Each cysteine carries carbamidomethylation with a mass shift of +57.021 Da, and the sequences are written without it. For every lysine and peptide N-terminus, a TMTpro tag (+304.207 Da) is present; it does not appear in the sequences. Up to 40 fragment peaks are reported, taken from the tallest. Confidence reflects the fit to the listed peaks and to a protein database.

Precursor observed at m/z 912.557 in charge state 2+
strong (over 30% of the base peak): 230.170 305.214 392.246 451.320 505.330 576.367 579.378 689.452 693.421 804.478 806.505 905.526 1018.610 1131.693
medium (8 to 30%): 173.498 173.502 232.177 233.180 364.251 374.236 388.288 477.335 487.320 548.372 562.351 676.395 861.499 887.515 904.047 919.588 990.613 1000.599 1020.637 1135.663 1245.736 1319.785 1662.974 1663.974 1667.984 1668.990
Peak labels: 451.320 y1, 579.378 y2, 693.421 y3, 806.505 y4, 1135.663 y7, 1319.785 y9, 505.330 b2, 576.367 b3, 689.452 b4, 1018.610 b7, 1131.693 b8, 1245.736 b9, 562.351 y2-NH3, 676.395 y3-NH3, 487.320 b2-H2O, 1000.599 b7-H2O, 477.335 a2, 548.372 a3, 990.613 a7, 904.047 prec-NH3++, 305.214 tag ion
Leading candidate: VTALIESLNQK 0.98
Mods: only the fixed ones
Monoisotopic mass: 1823.1013 Da
Matched intensity: 59%
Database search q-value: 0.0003
Protein: DnaJ (Hsp40) homolog, subfamily B, member 12 (Dnajb12, Q5FVC4)
Taxon: Rattus norvegicus
Neutral mass: 1823.099 Da

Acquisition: Sample: Rattus norvegicus. Conditions of this sample: material: whole brain. Proteolysis was carried out with trypsin. Run on Orbitrap Fusion, fragmented with HCD.